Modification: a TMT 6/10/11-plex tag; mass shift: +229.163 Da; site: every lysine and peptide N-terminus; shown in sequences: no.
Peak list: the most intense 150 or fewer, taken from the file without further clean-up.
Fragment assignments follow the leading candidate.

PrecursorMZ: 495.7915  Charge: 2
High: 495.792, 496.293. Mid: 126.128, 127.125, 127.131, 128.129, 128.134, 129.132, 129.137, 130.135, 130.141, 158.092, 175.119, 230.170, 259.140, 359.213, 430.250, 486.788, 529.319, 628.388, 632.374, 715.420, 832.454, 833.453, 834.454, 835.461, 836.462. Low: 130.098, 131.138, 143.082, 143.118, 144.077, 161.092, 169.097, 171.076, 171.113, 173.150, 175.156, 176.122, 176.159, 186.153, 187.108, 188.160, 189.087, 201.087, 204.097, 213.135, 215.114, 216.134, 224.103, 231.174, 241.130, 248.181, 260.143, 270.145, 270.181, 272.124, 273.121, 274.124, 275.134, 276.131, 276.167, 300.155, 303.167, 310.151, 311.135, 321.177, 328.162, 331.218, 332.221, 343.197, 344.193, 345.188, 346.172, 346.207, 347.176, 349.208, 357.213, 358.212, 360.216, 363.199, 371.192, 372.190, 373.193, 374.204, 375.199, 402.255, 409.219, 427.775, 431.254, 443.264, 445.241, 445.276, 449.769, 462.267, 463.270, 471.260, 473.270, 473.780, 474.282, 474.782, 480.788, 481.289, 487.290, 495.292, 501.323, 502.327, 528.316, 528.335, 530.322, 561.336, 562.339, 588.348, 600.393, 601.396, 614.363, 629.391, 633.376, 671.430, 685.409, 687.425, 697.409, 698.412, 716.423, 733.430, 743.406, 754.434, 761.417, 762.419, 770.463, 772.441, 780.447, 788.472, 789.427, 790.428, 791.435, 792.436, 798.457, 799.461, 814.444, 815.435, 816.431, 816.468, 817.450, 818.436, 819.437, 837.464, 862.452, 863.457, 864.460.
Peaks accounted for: 175.119 is y1 +R, 276.167 is y2 +T, 363.199 is y3 +S, 462.267 is y4 +V, 561.336 is y5 +V, 632.374 is y6 +A, 359.213 is b1 +E, 430.250 is b2 +A, 529.319 is b3 +V, 628.388 is b4 +V, 715.420 is b5 +S, 816.468 is b6 +T, 158.092 is y1-NH3, 259.140 is y2-NH3, 345.188 is y3-H2O, 346.172 is y3-NH3, 445.241 is y4-NH3, 614.363 is y6-H2O, 697.409 is b5-H2O, 798.457 is b6-H2O, 331.218 is a1, 402.255 is a2, 501.323 is a3, 600.393 is a4, 687.425 is a5, 788.472 is a6, 486.788 is precursor-H2O++, 495.792 is precursor++, 143.118 is internal AV-CO, 161.092 is internal ST-CO, 169.097 is internal VS-H2O, 171.076 is internal ST-H2O, 171.113 is internal AV, 187.108 is internal VS, 189.087 is internal ST, 270.181 is internal AVV, 357.213 is internal AVVS, 230.170 is intact tag, 126.128 is reporter, 127.125 is reporter, 127.131 is reporter, 128.129 is reporter, 128.134 is reporter, 129.132 is reporter, 129.137 is reporter, 130.135 is reporter, 130.141 is reporter, 131.138 is reporter, 176.122 is y1 iso1, 231.174 is intact tag iso1, 260.143 is y2-NH3 iso1, 332.221 is a1 iso1, 347.176 is y3-NH3 iso1, 360.216 is b1 iso1, 431.254 is b2 iso1, 463.270 is y4 iso1, 487.290 is precursor-H2O++ iso1, 496.293 is precursor++ iso1, 502.327 is a3 iso1, 530.322 is b3 iso1, 562.339 is y5 iso1, 601.396 is a4 iso1, 629.391 is b4 iso1, 633.376 is y6 iso1, 698.412 is b5-H2O iso1, 716.423 is b5 iso1, 799.461 is b6-H2O iso1
First choice: EAVVSTR
Confidence in the match: very strong, 99%
Mods: only the fixed ones
Chemical formula: C39[13C]4H76N11[15N]O14
Calculated monoisotopic mass: 989.5708 Da
Share of listed intensity explained: 78%
Bonds covered: 6 of 6
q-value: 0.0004
Protein match: U6 snRNA-associated Sm-like protein LSm2 (Dmel\CG10418, Q9VTW6)
Position in protein: 89-95
Organism: Drosophila melanogaster
Neutral mass: 989.568 Da

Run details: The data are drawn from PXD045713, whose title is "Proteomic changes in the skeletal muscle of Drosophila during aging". The sample analysed here came from Drosophila melanogaster. The sample: run type: fraction series; strain: w1118; material: thorax (skeletal muscle), male; mixed conditions: age 1 week and 8 weeks; fraction: 5. Digestion of the proteins employed trypsin. Spectra from Orbitrap Fusion, fragmentation method HCD.